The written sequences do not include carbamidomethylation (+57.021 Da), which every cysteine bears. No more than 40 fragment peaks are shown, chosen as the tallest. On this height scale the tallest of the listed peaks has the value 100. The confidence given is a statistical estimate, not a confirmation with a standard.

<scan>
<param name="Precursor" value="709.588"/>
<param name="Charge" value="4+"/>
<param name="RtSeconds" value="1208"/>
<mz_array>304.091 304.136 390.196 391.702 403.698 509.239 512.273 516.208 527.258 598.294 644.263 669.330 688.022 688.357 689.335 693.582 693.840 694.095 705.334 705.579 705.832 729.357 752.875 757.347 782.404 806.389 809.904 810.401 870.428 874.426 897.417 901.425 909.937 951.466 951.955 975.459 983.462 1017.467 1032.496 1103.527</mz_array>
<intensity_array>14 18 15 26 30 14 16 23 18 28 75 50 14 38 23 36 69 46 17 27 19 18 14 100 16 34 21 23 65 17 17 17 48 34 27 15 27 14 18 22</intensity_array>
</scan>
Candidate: ERDDQLLM[Oxidation]AENEKQEALHAAHNEK, probability 0.99
Mods: oxidation on M8 | Formula: C116H187N37O44S | Calculated monoisotopic mass: 2834.3253 Da | Explained intensity: 63% | Backbone bonds with an ion: 14 of 23 | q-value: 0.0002 | Protein: Rootletin-like coiled-coil domain-containing protein (pdam_00009995, A0A3M6V0K0) | Location: 1068-1091 | Neutral mass: 2834.323 Da
Identified fragments: y3 390.196, y7^2+ 403.698, b8^2+ 509.239, b4 516.208, y4 527.258, y5 598.294, b5 644.263, y6 669.330, y12^2+ 688.357, precursor-NH3^4+ 705.334, precursor-NH3^4+ isotope 705.579, precursor-NH3^4+ 2nd isotope 705.832, y13^2+ 752.875, b6 757.347, y7 806.389, y14^2+ 809.904, y14^2+ isotope 810.401, b7 870.428, y15^2+ 874.426, y16-NH3^2+ 901.425, y16^2+ 909.937, y17^2+ 983.462, b8 1017.467

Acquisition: The sample material stems from Pocillopora acuta. Sample details: material: whole larvae (pool of 10); time: planula larva. Enzymatic digestion was performed using trypsin. MS/MS on Q Exactive HF, fragmentation by HCD.